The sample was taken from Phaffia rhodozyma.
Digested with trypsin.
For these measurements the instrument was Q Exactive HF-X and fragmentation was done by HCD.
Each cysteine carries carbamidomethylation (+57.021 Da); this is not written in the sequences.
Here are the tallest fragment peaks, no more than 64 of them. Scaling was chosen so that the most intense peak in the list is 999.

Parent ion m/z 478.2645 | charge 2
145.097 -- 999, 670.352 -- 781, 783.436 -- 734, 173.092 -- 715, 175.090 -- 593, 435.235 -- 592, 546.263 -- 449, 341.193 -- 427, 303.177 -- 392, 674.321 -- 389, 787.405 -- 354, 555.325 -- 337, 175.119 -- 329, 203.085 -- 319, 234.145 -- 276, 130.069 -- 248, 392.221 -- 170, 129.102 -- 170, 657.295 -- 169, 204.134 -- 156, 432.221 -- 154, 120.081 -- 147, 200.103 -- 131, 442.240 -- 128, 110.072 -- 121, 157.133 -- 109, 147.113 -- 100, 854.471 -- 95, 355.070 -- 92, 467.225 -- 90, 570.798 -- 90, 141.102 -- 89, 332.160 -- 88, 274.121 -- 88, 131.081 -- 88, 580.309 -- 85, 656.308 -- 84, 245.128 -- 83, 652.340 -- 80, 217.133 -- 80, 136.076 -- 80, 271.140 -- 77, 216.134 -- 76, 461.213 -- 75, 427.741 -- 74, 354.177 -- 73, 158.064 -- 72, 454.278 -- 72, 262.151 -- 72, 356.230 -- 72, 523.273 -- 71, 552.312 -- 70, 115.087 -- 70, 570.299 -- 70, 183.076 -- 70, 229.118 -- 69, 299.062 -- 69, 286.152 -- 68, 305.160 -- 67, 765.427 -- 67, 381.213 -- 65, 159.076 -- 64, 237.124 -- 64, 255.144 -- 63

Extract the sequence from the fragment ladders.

The precursor sits at m/z 478.2645 with charge 2+, so the neutral mass is 954.514 Da.

y series, C-terminal end first, starting from the mass of water plus a proton (19.018):
y1 147.113: +128.095 = K
y2 204.134: +57.021 = G
y3 341.193: +137.059 = H
y4 454.278: +113.085 = L/I
y5 555.325: +101.047 = T
y6 670.352: +115.027 = D
y7 783.436: +113.084 = L/I
y8 854.471: +71.035 = A
From the end of the y ladder to the whole peptide (MH+): 101.05 = T

The sequence assigned to this spectrum is TAIDTIHGK, and its computed mass is 954.513 Da. The ladders do not distinguish L from I.

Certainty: confident
Matched peaks:
- 110.07: imm. H
- 129.10: y1-H2O+
- 145.10: a2+
- 147.11: y1+
- 173.09: b2+
- 204.13: y2+
- 229.12: internal ID
- 341.19: y3+
- 392.22: y7++
- 427.74: y8++
- 454.28: y4+
- 467.23: internal DTIH
- 555.33: y5+
- 652.34: y6-H2O+
- 670.35: y6+
- 765.43: y7-H2O+
- 783.44: y7+
- 854.47: y8+